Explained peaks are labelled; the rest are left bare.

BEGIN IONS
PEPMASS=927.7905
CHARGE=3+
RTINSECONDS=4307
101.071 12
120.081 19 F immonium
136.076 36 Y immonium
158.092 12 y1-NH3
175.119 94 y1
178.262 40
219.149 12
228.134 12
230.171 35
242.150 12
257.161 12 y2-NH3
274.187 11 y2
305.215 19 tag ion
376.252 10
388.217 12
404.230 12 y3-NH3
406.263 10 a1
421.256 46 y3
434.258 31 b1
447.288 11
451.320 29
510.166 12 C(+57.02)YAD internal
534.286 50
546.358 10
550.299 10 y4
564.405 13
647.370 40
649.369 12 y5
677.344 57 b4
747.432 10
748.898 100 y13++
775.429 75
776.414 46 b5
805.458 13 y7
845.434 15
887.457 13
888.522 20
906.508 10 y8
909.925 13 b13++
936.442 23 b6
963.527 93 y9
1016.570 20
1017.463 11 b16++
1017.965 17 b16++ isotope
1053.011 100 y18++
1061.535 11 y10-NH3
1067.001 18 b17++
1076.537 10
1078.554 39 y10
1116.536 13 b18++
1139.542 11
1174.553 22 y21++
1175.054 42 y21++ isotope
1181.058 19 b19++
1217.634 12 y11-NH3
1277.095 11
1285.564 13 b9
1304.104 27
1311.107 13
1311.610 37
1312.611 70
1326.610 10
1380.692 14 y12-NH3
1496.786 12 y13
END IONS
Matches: {"(+304.21)-EAGDVC(+57.02)YADVYRDGTGVVEFVR": 0.99}
Calculated mass: 2780.3400 Da
Precursor mass error: +3.5 ppm
Cleavages seen: 15 of 21
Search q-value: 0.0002
From protein: Serine/arginine-rich splicing factor 1 (Srsf1, Q6PDM2)
Location: 143-164
Species: Mus musculus
Residues whose order the peaks leave open: A2-D4, Y7-D9, V10-R12

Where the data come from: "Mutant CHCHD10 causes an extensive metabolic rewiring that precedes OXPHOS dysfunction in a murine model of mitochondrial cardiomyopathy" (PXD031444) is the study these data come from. The sample analysed here came from Mus musculus. The protease here was trypsin. Spectra were recorded on Orbitrap Fusion Lumos using HCD fragmentation.